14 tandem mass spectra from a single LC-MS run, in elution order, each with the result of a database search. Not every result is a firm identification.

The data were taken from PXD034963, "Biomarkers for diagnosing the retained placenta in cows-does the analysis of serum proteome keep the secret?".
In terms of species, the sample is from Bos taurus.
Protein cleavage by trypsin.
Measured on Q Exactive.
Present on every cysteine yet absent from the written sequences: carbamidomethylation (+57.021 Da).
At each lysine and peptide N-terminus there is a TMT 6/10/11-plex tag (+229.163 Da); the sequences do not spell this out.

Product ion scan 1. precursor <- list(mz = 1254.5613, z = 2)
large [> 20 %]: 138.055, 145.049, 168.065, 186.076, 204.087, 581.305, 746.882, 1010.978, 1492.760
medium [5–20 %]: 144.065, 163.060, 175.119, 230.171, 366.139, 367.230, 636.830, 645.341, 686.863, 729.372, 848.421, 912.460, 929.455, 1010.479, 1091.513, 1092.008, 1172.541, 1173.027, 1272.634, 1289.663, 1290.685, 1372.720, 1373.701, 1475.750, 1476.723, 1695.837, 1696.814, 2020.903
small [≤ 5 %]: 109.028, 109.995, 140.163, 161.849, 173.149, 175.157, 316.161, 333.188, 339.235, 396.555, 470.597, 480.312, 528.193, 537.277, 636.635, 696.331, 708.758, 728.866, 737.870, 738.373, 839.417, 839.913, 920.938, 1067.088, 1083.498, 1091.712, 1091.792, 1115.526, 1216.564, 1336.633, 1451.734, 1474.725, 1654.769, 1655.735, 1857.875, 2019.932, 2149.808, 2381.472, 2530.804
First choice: HLN(HexNAc2Hex5)DTFSAR with an M+2 precursor 0.90
Theoretical neutral mass: 2505.0956 Da
Intensity explained: 66%
Neutral mass: 2507.108 Da (M+2 peak)
Peak identities: ox HexNAc fragment at 138.055, ox HexNAc at 204.087, Y1 at 1492.760, ox HexNAc-2H2O at 168.065, Y1++ at 746.882, Y4++ M+1 at 1010.978, y5 at 581.305, ox HexNAc-H2O at 186.076, Y2++ at 848.421, Y4++ at 1010.479, whole tag at 230.171, Y3++ at 929.455, b1 at 367.230, Y2 at 1695.837, Y0++ at 645.341, ox HexNAc fragment at 144.065, ox HexHexNAc at 366.139, y1 at 175.119, b2 at 480.312, Y4 at 2019.932, a1 at 339.235, ox Hex2HexNAc at 528.193, y6 at 696.331, y3 at 333.188, y3-NH3 at 316.161

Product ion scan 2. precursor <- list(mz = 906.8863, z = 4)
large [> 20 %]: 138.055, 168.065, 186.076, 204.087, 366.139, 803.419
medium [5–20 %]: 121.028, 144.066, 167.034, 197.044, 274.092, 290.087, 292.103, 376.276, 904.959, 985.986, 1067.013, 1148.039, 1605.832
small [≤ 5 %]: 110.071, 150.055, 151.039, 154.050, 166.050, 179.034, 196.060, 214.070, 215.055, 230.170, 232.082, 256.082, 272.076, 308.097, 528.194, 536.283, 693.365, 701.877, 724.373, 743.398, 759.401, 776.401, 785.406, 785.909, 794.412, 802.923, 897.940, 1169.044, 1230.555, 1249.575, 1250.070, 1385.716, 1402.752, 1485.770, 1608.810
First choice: N(HexNAc4Hex5NeuAc1NeuGc1)ATQHMDK with an M+1 precursor 0.90
Theoretical neutral mass: 3622.5114 Da
Intensity explained: 85%
Neutral mass: 3623.516 Da (M+1 peak)
Peak identities: ox HexNAc fragment at 138.055, ox HexNAc at 204.087, ox HexNAc-2H2O at 168.065, ox HexHexNAc at 366.139, Y1++ at 803.419, ox HexNAc-H2O at 186.076, ox NeuAc-H2O at 274.092, ox NeuGc-H2O at 290.087, Y4++ at 1067.013, Y1 at 1605.832, Y2++ at 904.959, Y3++ at 985.986, ox HexNAc fragment at 144.066, Y5++ at 1148.039, y1 at 376.276, ox NeuAc at 292.103, whole tag at 230.170, ox NeuGc at 308.097, Y0++ at 701.877, Y0 at 1402.752, immonium H at 110.071, y4 at 759.401, ox Hex2HexNAc at 528.194

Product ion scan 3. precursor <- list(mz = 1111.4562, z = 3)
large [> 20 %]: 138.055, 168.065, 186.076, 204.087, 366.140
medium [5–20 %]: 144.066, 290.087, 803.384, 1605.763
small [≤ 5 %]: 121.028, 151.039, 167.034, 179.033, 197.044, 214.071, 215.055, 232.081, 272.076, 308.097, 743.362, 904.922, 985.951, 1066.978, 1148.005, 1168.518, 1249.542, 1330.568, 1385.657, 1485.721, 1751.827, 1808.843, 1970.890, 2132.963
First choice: none found
Neutral mass: 3331.347 Da

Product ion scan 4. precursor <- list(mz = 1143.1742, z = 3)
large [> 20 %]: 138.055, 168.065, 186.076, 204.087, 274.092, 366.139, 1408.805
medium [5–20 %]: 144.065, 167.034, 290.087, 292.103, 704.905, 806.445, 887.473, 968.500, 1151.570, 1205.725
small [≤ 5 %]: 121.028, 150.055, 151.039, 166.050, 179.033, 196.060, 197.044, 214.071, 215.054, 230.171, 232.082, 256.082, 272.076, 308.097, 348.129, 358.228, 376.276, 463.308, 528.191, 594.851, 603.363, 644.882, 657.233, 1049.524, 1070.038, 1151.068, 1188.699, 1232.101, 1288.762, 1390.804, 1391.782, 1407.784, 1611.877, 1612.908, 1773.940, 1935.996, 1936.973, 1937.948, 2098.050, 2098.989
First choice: QN(HexNAc4Hex5NeuAc1NeuGc1)GTLSK with an M+1 precursor 0.90
Theoretical neutral mass: 3425.4855 Da
Intensity explained: 86%
Neutral mass: 3426.501 Da (M+1 peak)
Peak identities: ox HexNAc fragment at 138.055, ox HexNAc at 204.087, ox HexNAc-2H2O at 168.065, ox HexHexNAc at 366.139, Y1 at 1408.805, ox HexNAc-H2O at 186.076, ox NeuAc-H2O at 274.092, Y1++ at 704.905, ox NeuGc-H2O at 290.087, Y4++ at 968.500, Y2++ at 806.445, ox HexNAc fragment at 144.065, Y3++ at 887.473, ox NeuAc at 292.103, Y0 at 1205.725, Y4 at 1935.996, Y5++ at 1049.524, whole tag at 230.171, Y3 at 1773.940, Y2 at 1611.877, Y5 at 2098.050, ox NeuGc at 308.097, Y0++ at 603.363, y2 at 463.308, y1 at 376.276, ox HexHexNAcNeuAc at 657.233, ox Hex2HexNAc at 528.191, b1 at 358.228

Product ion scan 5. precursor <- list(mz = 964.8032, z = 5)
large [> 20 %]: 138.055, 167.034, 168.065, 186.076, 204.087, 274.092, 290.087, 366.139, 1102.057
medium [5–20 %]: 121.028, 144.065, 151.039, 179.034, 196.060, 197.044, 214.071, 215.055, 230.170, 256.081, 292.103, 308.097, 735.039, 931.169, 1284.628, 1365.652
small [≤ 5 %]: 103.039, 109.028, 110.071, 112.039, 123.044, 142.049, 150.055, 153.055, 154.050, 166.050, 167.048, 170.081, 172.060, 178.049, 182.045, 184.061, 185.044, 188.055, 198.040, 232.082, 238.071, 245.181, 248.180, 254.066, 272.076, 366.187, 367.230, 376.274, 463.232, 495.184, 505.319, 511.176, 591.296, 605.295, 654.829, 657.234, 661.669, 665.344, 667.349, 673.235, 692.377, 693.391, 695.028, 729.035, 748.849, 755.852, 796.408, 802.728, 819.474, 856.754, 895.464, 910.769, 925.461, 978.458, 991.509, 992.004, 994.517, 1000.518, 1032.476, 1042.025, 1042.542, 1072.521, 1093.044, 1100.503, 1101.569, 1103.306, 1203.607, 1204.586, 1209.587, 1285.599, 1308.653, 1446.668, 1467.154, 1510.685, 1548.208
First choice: HTEQAEFHVSDNK, glycosylated (about 2820 Da of glycan, composition uncertain) 0.90
Neutral mass: 4818.980 Da
Peak identities: ox HexNAc at 204.087, ox NeuAc-H2O at 274.092, ox HexNAc fragment at 138.055, Y1++ at 1102.057, ox HexNAc-2H2O at 168.065, ox HexNAc-H2O at 186.076, ox HexHexNAc at 366.139, ox NeuAc at 292.103, Y1+++ at 735.039, Y4++ at 1365.652, Y3++ at 1284.628, ox HexNAc fragment at 144.065, whole tag at 230.170, Y0++ at 1000.518, Y2++ at 1203.607, Y4+++ at 910.769, Y0+++ at 667.349, Y2+++ at 802.728, immonium H at 110.071, y1 at 376.274, Y3+++ at 856.754, b6 at 925.461, Y5++ at 1446.668, b7 at 1072.521, b8++ at 605.295, b11 at 1510.685, b9++ at 654.829, ox HexHexNAcNeuAc at 657.234, b1 at 367.230, y4 at 692.377, b9 at 1308.653, b6++ at 463.232, b8 at 1209.587, b11++ at 755.852, b5 at 796.408

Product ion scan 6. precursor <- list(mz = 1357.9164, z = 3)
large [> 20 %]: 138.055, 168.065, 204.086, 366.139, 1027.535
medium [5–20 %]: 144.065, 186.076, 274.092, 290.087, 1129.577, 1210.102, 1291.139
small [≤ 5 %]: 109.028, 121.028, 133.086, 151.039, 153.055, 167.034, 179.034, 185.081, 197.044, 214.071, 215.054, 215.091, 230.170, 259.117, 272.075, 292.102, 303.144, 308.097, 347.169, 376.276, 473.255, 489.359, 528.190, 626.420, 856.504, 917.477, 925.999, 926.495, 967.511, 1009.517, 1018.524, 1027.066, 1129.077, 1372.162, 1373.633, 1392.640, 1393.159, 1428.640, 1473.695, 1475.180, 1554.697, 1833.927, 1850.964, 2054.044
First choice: NENFN(HexNAc4Hex5NeuAc1NeuGc1)FTEHLK 0.90
Theoretical neutral mass: 4070.7402 Da
Intensity explained: 87%
Neutral mass: 4070.727 Da
Peak identities: ox HexNAc fragment at 138.055, ox HexNAc at 204.086, ox HexNAc-2H2O at 168.065, ox HexHexNAc at 366.139, Y1++ at 1027.535, ox HexNAc-H2O at 186.076, ox NeuAc-H2O at 274.092, ox NeuGc-H2O at 290.087, Y2++ M+1 at 1129.577, Y4++ at 1291.139, Y3++ at 1210.102, ox HexNAc fragment at 144.065, Y2++ at 1129.077, Y0++ M+1 at 926.495, y1 at 376.276, ox NeuAc at 292.102, whole tag at 230.170, Y1 at 2054.044, y3 at 626.420, Y0++ at 925.999, y2 at 489.359, Y5++ at 1372.162, Y0 at 1850.964, ox NeuGc at 308.097, y5 at 856.504, ox Hex2HexNAc at 528.190, b2 at 473.255

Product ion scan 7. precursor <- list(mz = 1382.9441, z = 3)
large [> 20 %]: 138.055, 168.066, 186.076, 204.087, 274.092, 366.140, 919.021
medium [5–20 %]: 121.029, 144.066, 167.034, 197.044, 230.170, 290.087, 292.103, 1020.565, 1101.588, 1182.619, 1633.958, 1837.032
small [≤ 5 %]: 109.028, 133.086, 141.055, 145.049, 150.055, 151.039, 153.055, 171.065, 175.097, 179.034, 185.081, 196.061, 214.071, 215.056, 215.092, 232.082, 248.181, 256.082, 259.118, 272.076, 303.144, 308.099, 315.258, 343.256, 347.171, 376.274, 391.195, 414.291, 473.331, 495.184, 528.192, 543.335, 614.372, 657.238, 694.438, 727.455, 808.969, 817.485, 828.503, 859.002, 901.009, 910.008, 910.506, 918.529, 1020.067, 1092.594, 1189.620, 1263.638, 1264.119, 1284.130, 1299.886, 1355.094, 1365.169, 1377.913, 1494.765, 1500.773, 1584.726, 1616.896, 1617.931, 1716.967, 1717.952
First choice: LAEALTTSQN(HexNAc4Hex5NeuAc2NeuGc1)K with an M+1 precursor 0.90
Theoretical neutral mass: 4144.8080 Da
Intensity explained: 81%
Neutral mass: 4145.810 Da (M+1 peak)
Peak identities: ox HexNAc at 204.087, ox HexNAc fragment at 138.055, ox HexNAc-2H2O at 168.066, ox HexHexNAc at 366.140, ox NeuAc-H2O at 274.092, ox HexNAc-H2O at 186.076, Y1++ at 919.021, Y1 at 1837.032, ox NeuGc-H2O at 290.087, ox NeuAc at 292.103, whole tag at 230.170, Y2++ at 1020.565, Y3++ at 1101.588, Y4++ at 1182.619, ox HexNAc fragment at 144.066, Y0 at 1633.958, Y0++ at 817.485, b1 at 343.256, y1 at 376.274, Y5++ at 1263.638, b3 at 543.335, ox NeuGc at 308.099, b4 at 614.372, b5 at 727.455, ox Hex2HexNAc at 528.192, ox HexHexNAcNeuAc at 657.238, b2 at 414.291, b6 at 828.503, a1 at 315.258

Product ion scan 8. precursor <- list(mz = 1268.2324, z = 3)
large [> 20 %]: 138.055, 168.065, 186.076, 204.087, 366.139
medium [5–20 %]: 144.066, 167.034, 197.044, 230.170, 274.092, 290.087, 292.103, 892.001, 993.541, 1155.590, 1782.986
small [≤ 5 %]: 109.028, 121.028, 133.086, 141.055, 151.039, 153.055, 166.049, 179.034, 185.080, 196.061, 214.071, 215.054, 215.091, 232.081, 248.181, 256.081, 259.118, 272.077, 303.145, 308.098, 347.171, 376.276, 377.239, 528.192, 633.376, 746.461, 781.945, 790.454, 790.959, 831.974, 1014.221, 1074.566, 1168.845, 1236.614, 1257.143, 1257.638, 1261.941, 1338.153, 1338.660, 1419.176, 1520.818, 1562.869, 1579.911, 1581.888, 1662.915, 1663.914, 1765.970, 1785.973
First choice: FN(HexNAc4Hex5NeuAc1NeuGc1)LTEIQEK with an M+2 precursor 0.90
Theoretical neutral mass: 3799.6697 Da
Intensity explained: 83%
Neutral mass: 3801.675 Da (M+2 peak)
Peak identities: ox HexNAc fragment at 138.055, ox HexNAc at 204.087, ox HexNAc-2H2O at 168.065, ox HexHexNAc at 366.139, ox HexNAc-H2O at 186.076, ox NeuAc-H2O at 274.092, Y1 at 1782.986, ox NeuGc-H2O at 290.087, Y1++ at 892.001, whole tag at 230.170, Y4++ at 1155.590, ox HexNAc fragment at 144.066, ox NeuAc at 292.103, Y2++ at 993.541, y1 at 376.276, Y3++ at 1074.566, ox NeuGc at 308.098, Y0 at 1579.911, Y5++ at 1236.614, Y0++ M+1 at 790.959, Y0++ at 790.454, y3 at 633.376, ox Hex2HexNAc at 528.192, b1 at 377.239, y4 at 746.461

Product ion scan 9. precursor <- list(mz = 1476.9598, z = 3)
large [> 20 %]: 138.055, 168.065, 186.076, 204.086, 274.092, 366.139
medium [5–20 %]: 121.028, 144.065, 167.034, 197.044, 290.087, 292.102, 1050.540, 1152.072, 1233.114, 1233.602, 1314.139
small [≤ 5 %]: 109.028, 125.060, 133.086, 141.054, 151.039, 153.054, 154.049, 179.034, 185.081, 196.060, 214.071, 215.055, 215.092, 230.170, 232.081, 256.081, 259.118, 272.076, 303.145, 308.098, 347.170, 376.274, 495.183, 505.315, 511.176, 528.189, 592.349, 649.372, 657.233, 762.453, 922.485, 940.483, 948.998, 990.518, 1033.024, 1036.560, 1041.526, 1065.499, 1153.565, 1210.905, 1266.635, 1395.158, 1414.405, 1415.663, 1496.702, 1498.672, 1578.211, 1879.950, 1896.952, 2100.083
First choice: NSSLCALCIGSEK carrying about 2530 Da of N-glycan of unsettled composition, taking the precursor as the M+2 isotope peak 0.90
Neutral mass: 4427.858 Da
Peak identities: ox HexNAc at 204.086, ox HexNAc fragment at 138.055, ox HexNAc-2H2O at 168.065, ox HexHexNAc at 366.139, ox NeuAc-H2O at 274.092, ox HexNAc-H2O at 186.076, Y1++ at 1050.540, ox NeuAc at 292.102, Y2++ at 1152.072, Y4++ at 1314.139, ox HexNAc fragment at 144.065, Y1 at 2100.083, whole tag at 230.170, y4 at 649.372, y1 at 376.274, Y5++ at 1395.158, y6 at 922.485, Y0++ at 948.998, ox Hex2HexNAc at 528.189, ox HexHexNAcNeuAc at 657.233, y9 at 1266.635, y5 at 762.453, y3 at 592.349, y2 at 505.315

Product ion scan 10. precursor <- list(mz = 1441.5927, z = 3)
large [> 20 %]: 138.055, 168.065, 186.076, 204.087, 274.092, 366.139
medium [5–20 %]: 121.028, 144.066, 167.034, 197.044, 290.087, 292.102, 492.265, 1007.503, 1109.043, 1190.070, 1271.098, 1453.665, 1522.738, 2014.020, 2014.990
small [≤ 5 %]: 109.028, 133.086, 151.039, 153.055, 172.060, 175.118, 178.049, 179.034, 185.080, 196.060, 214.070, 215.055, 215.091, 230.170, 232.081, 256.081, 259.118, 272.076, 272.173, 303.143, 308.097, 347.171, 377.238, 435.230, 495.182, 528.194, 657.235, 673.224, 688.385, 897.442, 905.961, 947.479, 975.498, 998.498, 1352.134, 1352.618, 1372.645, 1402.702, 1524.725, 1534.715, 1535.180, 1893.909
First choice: FDPVTGEVN(HexNAc4Hex5NeuAc2NeuGc1)STYPR 0.90
Theoretical neutral mass: 4321.7728 Da
Intensity explained: 80%
Neutral mass: 4321.756 Da
Peak identities: ox HexNAc at 204.087, ox HexNAc fragment at 138.055, ox HexNAc-2H2O at 168.065, ox HexHexNAc at 366.139, ox NeuAc-H2O at 274.092, ox HexNAc-H2O at 186.076, b2 at 492.265, Y1++ at 1007.503, ox NeuGc-H2O at 290.087, ox NeuAc at 292.102, Y4++ at 1271.098, ox HexNAc fragment at 144.066, Y3++ at 1190.070, Y2++ at 1109.043, whole tag at 230.170, ox NeuGc at 308.097, b1 at 377.238, ox HexHexNAcNeuAc at 657.235, y2 at 272.173, ox Hex2HexNAc at 528.194, b7 at 975.498, Y0++ at 905.961, y1 at 175.118, b4 at 688.385, y3 at 435.230

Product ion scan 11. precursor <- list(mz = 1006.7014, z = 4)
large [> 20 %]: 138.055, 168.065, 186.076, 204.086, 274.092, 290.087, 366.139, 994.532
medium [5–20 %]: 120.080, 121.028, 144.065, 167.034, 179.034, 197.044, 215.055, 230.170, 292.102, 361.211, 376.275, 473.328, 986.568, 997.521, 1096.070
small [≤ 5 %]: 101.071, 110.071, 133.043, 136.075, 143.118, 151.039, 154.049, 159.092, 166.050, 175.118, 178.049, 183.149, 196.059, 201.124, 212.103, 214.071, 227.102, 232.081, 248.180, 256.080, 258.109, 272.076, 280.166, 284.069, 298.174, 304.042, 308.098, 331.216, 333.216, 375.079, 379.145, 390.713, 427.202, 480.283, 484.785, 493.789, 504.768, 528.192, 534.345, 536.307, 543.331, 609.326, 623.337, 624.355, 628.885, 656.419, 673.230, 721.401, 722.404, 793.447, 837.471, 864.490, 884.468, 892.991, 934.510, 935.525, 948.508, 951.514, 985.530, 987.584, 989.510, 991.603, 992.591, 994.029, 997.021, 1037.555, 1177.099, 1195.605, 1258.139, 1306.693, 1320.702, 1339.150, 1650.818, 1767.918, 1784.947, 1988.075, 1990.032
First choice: TFMLAASWNGTK with an N-glycan of about 2239 Da, composition not settled 0.90
Neutral mass: 4022.776 Da
Peak identities: ox HexNAc fragment at 138.055, ox HexNAc at 204.086, ox HexNAc-2H2O at 168.065, ox HexHexNAc at 366.139, ox HexNAc-H2O at 186.076, Y1++ at 994.532, whole tag at 230.170, y1 at 376.275, immonium F at 120.080, ox HexNAc fragment at 144.065, Y2++ at 1096.070, Y0++ at 892.991, immonium W at 159.092, Y3++ at 1177.099, b3 at 609.326, b4 at 722.404, b5 at 793.447, b6 at 864.490, Y5++ at 1339.150, ox Hex2HexNAc at 528.192, b1 at 331.216, y3 at 534.345, b7 at 951.514

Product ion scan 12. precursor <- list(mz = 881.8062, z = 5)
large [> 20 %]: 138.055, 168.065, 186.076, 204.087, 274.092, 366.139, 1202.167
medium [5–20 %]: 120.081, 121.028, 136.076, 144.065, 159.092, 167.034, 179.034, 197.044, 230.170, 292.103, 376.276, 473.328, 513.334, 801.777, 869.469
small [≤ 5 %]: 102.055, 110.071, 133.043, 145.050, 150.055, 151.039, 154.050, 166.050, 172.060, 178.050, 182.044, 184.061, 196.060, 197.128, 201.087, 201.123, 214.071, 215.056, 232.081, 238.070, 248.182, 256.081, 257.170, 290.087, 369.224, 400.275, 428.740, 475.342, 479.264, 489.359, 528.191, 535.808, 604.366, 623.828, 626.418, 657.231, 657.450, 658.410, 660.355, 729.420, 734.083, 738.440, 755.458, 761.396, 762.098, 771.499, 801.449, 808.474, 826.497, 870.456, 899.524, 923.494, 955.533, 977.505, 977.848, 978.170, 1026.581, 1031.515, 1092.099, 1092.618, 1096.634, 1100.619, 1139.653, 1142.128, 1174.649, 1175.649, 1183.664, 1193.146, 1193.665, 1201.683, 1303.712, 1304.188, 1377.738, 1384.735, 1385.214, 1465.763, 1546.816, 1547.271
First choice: GLGFN(HexNAc4Hex5NeuAc2)LTELAEAEIHK 0.90
Theoretical neutral mass: 4404.0030 Da
Intensity explained: 74%
Neutral mass: 4403.995 Da
Peak identities: ox HexNAc fragment at 138.055, ox HexNAc at 204.087, ox HexNAc-2H2O at 168.065, ox NeuAc-H2O at 274.092, ox HexHexNAc at 366.139, ox HexNAc-H2O at 186.076, Y1++ at 1202.167, y1 at 376.276, ox NeuAc at 292.103, Y1+++ at 801.777, y2 at 513.334, whole tag at 230.170, ox HexNAc fragment at 144.065, immonium F at 120.081, Y2+++ at 869.469, Y2++ at 1303.712, Y0++ at 1100.619, Y4++ at 1465.763, Y4+++ M+1 at 977.848, Y3+++ at 923.494, y3 at 626.418, Y3++ at 1384.735, y7 at 1026.581, immonium H at 110.071, y4 at 755.458, y5 at 826.497, ox Hex2HexNAc at 528.191, ox HexHexNAcNeuAc at 657.231, y6 at 955.533, y4-H2O++ at 369.224, Y4+++ at 977.505, internal AE at 201.087, y2++ at 257.170, Y5+++ at 1031.515, y8 at 1139.653, immonium E at 102.055, Y0+++ at 734.083, b2 at 400.275, y4-NH3 at 738.440, b4 at 604.366, b9 M+1 at 1175.649, b9 at 1174.649

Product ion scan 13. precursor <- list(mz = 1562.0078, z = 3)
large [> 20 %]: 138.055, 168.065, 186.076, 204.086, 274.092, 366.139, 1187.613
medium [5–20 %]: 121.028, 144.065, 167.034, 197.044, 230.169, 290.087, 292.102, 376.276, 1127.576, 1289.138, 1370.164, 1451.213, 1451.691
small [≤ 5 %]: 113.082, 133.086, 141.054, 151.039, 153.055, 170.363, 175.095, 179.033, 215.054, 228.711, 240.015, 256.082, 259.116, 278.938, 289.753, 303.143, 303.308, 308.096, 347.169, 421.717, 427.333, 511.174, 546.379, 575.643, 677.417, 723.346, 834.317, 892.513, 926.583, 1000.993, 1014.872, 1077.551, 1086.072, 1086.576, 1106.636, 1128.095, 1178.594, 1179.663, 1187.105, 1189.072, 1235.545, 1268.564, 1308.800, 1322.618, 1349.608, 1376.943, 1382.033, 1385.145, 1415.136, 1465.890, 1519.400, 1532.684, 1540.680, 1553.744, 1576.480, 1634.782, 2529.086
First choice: SNYELN(HexNAc4Hex5NeuAc2NeuGc1)DTLSQMGIK with an M+1 precursor 0.90
Theoretical neutral mass: 4681.9973 Da
Intensity explained: 72%
Neutral mass: 4683.002 Da (M+1 peak)
Peak identities: ox HexNAc at 204.086, ox HexNAc fragment at 138.055, ox HexNAc-2H2O at 168.065, ox NeuAc-H2O at 274.092, ox HexHexNAc at 366.139, ox HexNAc-H2O at 186.076, Y1++ at 1187.613, ox NeuGc-H2O at 290.087, ox NeuAc at 292.102, Y4++ at 1451.213, y1 at 376.276, ox HexNAc fragment at 144.065, Y2++ at 1289.138, whole tag at 230.169, Y3++ at 1370.164, Y0++ M+1 at 1086.576, y8 at 1106.636, y4 at 677.417, y3 at 546.379, y6 at 892.513, Y0++ at 1086.072, b4 at 723.346, ox NeuGc at 308.096

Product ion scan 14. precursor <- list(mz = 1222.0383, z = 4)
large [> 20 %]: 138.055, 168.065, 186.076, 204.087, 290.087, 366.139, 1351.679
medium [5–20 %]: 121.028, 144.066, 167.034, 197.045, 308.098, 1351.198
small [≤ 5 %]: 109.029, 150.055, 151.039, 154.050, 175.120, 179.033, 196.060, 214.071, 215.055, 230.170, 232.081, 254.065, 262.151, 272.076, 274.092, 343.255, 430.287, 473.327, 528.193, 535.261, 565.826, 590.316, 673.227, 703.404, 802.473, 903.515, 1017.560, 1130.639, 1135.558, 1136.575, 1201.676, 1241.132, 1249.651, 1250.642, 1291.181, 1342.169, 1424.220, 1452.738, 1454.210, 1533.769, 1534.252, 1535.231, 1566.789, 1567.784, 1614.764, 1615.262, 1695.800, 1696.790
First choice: LSCLVTNLASYDGLNISWSR carrying about 2385 Da of N-glycan of unsettled composition, taking the precursor as the M+2 isotope peak 0.90
Neutral mass: 4884.124 Da
Peak identities: ox HexNAc fragment at 138.055, ox HexNAc at 204.087, ox HexNAc-2H2O at 168.065, ox HexHexNAc at 366.139, ox HexNAc-H2O at 186.076, Y1++ at 1351.198, ox HexNAc fragment at 144.066, Y4++ M+1 at 1615.262, b5 at 802.473, Y3++ at 1533.769, Y2++ at 1452.738, b4 at 703.404, whole tag at 230.170, y4 at 535.261, ox Hex2HexNAc at 528.193, b7 at 1017.560, b1 at 343.255, Y1+Fuc++ at 1424.220, b8 at 1130.639, b12 M+1 at 1567.784, b3 at 590.316, b9 at 1201.676, Y4++ at 1614.764, b6 at 903.515, Y0++ at 1249.651, y1 at 175.120, y2 at 262.151, b12 at 1566.789, b2 at 430.287, Y5++ at 1695.800